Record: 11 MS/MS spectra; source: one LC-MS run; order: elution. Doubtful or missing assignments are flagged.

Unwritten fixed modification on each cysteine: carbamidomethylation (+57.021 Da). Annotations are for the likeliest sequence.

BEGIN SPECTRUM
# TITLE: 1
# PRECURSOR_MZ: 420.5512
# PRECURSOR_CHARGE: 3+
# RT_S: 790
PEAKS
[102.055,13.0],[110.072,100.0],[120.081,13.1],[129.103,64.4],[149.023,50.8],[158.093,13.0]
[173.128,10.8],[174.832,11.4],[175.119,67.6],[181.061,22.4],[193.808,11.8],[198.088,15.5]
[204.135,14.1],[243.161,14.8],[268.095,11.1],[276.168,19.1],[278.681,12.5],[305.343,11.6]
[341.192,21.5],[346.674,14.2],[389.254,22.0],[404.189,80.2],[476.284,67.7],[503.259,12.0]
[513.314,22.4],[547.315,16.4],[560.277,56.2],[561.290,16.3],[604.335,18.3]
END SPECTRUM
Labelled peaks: 175.119 = y1; 276.168 = y2; 389.254 = y3; 476.284 = y4; 547.315 = y5; 604.335 = y6; 158.093 = y1-NH3; 102.055 = immonium E; 110.072 = immonium H
Hits:
#1 KHSESSGASITR (confident)
Mass error: +4.1 ppm; Intensity explained: 41%; Bond coverage: 6 of 11

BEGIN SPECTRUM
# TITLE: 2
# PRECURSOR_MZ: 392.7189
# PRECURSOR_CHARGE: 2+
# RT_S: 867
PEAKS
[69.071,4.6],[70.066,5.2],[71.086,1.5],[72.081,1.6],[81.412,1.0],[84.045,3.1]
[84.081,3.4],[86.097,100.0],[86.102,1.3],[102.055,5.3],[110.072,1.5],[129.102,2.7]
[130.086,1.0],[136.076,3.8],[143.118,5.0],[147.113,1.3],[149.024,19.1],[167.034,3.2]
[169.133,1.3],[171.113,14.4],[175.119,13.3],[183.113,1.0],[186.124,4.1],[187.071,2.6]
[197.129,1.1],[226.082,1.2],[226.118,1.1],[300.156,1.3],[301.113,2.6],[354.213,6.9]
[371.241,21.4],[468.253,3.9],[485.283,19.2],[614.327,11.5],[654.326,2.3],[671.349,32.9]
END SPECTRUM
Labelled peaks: 175.119 = y1; 371.241 = y3; 485.283 = y4; 614.327 = y5; 671.349 = y6; 171.113 = b2; 300.156 = b3; 354.213 = y3-NH3; 468.253 = y4-NH3; 654.326 = y6-NH3; 143.118 = a2; 169.133 = internal-PV-CO; 187.071 = internal-GE; 197.129 = internal-PV; 301.113 = internal-GEN; 70.066 = immonium P; 72.081 = immonium V; 84.045 = immonium E-H2O; 86.097 = immonium L/I; 102.055 = immonium E
Hits:
#1 IGENPVR (confident)
Mass error: -0.8 ppm; Intensity explained: 83%; Bond coverage: 5 of 6

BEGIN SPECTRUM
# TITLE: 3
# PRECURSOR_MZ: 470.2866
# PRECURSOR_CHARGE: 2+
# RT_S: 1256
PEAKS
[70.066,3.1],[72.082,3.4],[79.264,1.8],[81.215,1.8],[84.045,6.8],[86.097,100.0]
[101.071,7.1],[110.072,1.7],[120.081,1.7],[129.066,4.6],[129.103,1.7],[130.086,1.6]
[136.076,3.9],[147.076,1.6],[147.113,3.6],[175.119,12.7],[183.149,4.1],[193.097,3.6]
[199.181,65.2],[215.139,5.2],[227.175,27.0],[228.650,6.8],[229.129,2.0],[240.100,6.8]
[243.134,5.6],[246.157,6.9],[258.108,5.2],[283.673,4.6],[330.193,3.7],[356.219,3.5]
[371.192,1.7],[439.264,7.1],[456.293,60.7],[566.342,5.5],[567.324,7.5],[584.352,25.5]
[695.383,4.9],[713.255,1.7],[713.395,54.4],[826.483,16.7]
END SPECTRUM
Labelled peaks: 175.119 = y1; 246.157 = y2; 456.293 = y4; 228.650 = y4++; 584.352 = y5; 713.395 = y6; 826.483 = y7; 227.175 = b2; 356.219 = b3; 229.129 = y2-NH3; 439.264 = y4-NH3; 567.324 = y5-NH3; 695.383 = y6-H2O; 199.181 = a2; 215.139 = internal-LE-CO; 240.100 = internal-EQ-H2O; 243.134 = internal-LE; 258.108 = internal-EQ; 371.192 = internal-LEQ; 70.066 = immonium P; 84.045 = immonium E-H2O; 86.097 = immonium L/I; 101.071 = immonium Q
Hits:
#1 ILEQPIAR (confident)
Mass error: +4.0 ppm; Intensity explained: 90%; Bond coverage: 6 of 7

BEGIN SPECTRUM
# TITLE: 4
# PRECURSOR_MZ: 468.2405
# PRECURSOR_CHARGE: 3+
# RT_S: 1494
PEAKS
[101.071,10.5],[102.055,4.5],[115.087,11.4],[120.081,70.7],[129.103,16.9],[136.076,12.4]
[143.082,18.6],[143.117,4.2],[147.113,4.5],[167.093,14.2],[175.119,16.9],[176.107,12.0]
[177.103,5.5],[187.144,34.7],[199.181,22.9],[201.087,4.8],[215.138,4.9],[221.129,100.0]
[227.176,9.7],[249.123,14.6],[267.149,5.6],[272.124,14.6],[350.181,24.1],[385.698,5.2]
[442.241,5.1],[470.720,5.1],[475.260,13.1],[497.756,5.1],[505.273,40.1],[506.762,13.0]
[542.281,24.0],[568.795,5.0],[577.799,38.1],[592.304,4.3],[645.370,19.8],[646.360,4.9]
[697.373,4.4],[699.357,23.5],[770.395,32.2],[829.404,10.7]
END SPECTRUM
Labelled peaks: no assignments
Hits: no peptide assigned

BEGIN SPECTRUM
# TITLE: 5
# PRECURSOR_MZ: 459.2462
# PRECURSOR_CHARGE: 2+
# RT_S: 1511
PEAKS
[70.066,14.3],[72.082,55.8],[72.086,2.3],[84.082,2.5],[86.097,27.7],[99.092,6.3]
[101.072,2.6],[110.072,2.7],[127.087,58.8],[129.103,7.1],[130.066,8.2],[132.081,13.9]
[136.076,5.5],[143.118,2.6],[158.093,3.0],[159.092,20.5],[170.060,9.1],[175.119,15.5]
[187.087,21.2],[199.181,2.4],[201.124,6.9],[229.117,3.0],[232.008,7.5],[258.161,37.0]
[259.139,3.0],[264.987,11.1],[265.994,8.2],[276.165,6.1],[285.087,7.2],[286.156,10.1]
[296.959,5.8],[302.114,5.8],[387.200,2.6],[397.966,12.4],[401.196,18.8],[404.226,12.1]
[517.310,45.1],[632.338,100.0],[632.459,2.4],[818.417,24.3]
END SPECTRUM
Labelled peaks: 175.119 = y1; 276.165 = y2; 404.226 = y3; 517.310 = y4; 632.338 = y5; 818.417 = y6; 286.156 = b2; 158.093 = y1-NH3; 259.139 = y2-NH3; 387.200 = y3-NH3; 401.196 = y6-NH3++; 258.161 = a2; 201.124 = internal-DI-CO; 229.117 = internal-DI; 302.114 = internal-WD; 72.082 = immonium V; 86.097 = immonium L/I; 101.072 = immonium Q; 159.092 = immonium W
Hits:
#1 VWDIQTR (confident)
Mass error: +1.3 ppm; Intensity explained: 65%; Bond coverage: 6 of 6

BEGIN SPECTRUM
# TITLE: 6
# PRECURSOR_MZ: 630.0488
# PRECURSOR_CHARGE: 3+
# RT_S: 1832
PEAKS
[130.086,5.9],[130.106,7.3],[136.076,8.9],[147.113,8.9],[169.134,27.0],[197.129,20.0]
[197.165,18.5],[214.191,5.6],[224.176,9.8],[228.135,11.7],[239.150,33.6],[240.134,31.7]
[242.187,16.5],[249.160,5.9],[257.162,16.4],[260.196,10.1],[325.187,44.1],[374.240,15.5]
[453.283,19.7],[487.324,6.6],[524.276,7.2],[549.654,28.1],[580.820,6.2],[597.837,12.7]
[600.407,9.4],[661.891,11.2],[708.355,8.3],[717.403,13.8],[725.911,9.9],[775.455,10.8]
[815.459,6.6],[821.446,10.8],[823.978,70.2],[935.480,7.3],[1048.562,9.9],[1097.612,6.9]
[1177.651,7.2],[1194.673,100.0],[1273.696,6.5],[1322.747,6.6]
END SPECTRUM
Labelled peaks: 147.113 = y1; 260.196 = y2; 374.240 = y3; 487.324 = y4; 600.407 = y5; 1097.612 = y10; 1194.673 = y11; 597.837 = y11++; 1322.747 = y12; 661.891 = y12++; 725.911 = y13++; 775.455 = y14++; 823.978 = y15++; 549.654 = y15+++; 242.187 = b2; 130.086 = y1-NH3; 1177.651 = y11-NH3; 717.403 = y13-NH3++; 815.459 = y15-NH3++; 224.176 = b2-H2O; 214.191 = a2; 169.134 = internal-PV-CO; 197.129 = internal-PV; 228.135 = internal-VQ; 257.162 = internal-QK; 325.187 = internal-PVQ; 453.283 = internal-PVQK
Hits:
#1 KIPVQKPGPDEVLINIK (confident)
Mass error: +2.8 ppm; Intensity explained: 76%; Bond coverage: 11 of 16

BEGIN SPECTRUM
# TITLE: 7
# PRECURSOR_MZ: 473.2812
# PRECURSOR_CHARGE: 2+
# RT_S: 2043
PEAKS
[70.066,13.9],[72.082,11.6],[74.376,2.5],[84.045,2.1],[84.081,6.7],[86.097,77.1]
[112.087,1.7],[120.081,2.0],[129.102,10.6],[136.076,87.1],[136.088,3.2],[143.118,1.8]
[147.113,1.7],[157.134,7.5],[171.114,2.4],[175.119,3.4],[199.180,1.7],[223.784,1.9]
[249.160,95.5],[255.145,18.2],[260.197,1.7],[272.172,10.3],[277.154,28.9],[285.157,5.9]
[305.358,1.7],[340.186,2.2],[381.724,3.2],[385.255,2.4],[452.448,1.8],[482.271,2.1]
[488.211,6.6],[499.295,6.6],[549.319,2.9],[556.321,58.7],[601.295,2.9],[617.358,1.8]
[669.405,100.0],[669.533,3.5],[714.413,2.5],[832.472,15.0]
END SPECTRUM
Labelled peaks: 175.119 = y1; 272.172 = y2; 385.255 = y3; 499.295 = y4; 556.321 = y5; 669.405 = y6; 832.472 = y7; 277.154 = b2; 255.145 = y2-NH3; 482.271 = y4-NH3; 249.160 = a2; 143.118 = internal-LG-CO; 171.114 = internal-LG; 285.157 = internal-LGN; 70.066 = immonium P; 86.097 = immonium L/I; 112.087 = immonium R-NH3; 136.076 = immonium Y
Hits:
#1 LYLGNLPR (confident)
Mass error: +3.7 ppm; Intensity explained: 87%; Bond coverage: 7 of 7

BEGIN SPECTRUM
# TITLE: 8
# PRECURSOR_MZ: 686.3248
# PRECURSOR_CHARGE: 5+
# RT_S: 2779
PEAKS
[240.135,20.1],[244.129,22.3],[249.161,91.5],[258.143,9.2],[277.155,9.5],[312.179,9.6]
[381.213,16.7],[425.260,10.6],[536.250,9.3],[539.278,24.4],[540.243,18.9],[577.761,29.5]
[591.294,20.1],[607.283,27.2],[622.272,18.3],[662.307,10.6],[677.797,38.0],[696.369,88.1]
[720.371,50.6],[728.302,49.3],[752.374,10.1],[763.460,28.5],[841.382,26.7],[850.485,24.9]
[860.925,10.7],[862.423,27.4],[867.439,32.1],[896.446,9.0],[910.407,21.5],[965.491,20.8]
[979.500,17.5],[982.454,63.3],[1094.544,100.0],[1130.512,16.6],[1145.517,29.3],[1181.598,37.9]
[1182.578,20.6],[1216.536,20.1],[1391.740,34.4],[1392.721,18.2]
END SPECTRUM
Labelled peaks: 312.179 = y2; 425.260 = y3; 763.460 = y6; 850.485 = y7; 1094.544 = y9; 1181.598 = y10; 591.294 = y10++; 1391.740 = y12; 696.369 = y12++; 860.925 = y15++; 896.446 = y16++; 539.278 = y9-NH3++; 752.374 = y13-NH3++
Hits:
#1 STASTGALSAEDAASSSAAAAEEPLSEDSPQILHR (probable)
Mass error: -4.3 ppm; Intensity explained: 36%; Bond coverage: 9 of 34

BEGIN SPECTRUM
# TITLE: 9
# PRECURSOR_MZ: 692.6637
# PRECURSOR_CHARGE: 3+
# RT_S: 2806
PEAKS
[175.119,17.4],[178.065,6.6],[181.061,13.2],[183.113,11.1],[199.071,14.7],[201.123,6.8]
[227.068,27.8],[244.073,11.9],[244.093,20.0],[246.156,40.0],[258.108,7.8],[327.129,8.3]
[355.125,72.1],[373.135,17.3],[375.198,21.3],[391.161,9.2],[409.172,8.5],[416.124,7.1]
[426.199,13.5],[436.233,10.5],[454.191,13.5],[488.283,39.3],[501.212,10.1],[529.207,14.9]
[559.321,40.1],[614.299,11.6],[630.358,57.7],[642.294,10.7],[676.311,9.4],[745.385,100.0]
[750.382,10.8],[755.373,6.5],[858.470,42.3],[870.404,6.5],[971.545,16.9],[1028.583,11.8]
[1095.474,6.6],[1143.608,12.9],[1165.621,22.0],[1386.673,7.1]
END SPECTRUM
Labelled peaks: no assignments
Hits: not identified

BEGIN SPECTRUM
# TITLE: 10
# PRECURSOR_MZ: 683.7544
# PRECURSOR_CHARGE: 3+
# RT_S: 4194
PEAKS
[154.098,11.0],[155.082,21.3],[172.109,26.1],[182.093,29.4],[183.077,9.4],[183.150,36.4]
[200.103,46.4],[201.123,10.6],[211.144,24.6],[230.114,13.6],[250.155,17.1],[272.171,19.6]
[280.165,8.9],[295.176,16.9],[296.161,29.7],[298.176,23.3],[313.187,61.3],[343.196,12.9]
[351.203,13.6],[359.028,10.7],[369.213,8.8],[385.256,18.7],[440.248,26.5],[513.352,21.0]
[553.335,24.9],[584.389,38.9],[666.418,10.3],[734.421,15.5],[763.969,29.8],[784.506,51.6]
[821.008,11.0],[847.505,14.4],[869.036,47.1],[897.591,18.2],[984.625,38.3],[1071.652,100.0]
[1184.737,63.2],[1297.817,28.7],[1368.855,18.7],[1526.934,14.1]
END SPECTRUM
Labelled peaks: 272.171 = y2; 385.256 = y3; 513.352 = y4; 584.389 = y5; 784.506 = y7; 897.591 = y8; 984.625 = y9; 1071.652 = y10; 1184.737 = y11; 1297.817 = y12; 1368.855 = y13; 1526.934 = y15; 763.969 = y15++; 869.036 = y17++; 200.103 = b2; 313.187 = b3; 182.093 = b2-H2O; 183.077 = b2-NH3; 295.176 = b3-H2O; 296.161 = b3-NH3; 734.421 = b8-H2O; 847.505 = b9-H2O; 172.109 = a2; 183.150 = internal-LP-CO; 201.123 = internal-LS; 211.144 = internal-LP; 230.114 = internal-SAA; 280.165 = internal-PLS-H2O; 298.176 = internal-PLS; 343.196 = internal-LSAA; 369.213 = internal-PLSA; 440.248 = internal-PLSAA; 553.335 = internal-PLSAAL
Hits:
#1 QALPLSAALLSSLTVAKLPR (confident)
Mass error: +2.7 ppm; Intensity explained: 91%; Bond coverage: 14 of 19

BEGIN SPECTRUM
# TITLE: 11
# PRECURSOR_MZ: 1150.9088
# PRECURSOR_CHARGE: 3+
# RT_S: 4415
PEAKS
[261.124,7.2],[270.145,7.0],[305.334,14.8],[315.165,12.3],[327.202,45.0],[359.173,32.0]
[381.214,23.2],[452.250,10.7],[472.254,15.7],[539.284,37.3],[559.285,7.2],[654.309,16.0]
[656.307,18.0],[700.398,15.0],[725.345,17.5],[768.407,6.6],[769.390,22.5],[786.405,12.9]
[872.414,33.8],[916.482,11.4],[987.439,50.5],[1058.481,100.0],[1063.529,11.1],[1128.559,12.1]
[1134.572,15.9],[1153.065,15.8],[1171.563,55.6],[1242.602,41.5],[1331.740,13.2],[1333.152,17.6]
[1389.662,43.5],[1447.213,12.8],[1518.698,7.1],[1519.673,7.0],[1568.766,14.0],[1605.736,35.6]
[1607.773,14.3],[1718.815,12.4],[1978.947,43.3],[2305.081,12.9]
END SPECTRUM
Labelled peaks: 381.214 = y3; 452.250 = y4; 539.284 = y5; 270.145 = y5++; 654.309 = y6; 725.345 = y7; 872.414 = y8; 987.439 = y9; 1058.481 = y10; 1171.563 = y11; 1242.602 = y12; 1389.662 = y13; 1518.698 = y14; 1605.736 = y15; 1718.815 = y16; 1978.947 = y18; 1153.065 = y21++; 1333.152 = y25++; 1568.766 = y29++; 315.165 = b4; 559.285 = b6; 786.405 = b8; 656.307 = b7-NH3; 768.407 = b8-H2O; 769.390 = b8-NH3; 1128.559 = b12-H2O; 261.124 = internal-PY; 327.202 = internal-PTK; 359.173 = internal-PFN; 472.254 = internal-PFNL; 700.398 = internal-PTKPYL
Hits:
#1 GLGSPFNLTTSAPTKPYLSEFAIADFADSAYAK (confident)
Mass error: +0.4 ppm; Intensity explained: 87%; Bond coverage: 19 of 32

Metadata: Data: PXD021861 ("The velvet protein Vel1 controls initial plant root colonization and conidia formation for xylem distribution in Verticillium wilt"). Taxonomy: Verticillium dahliae JR2. Sample details: strain: JR2; material: vegetative mycelium; medium: potato dextrose medium; time: 72 h growth; extract: GFP-Trap affinity pull-down eluate. Digestion was done with trypsin. The measurements used Q Exactive HF as the mass spectrometer and HCD for fragmentation.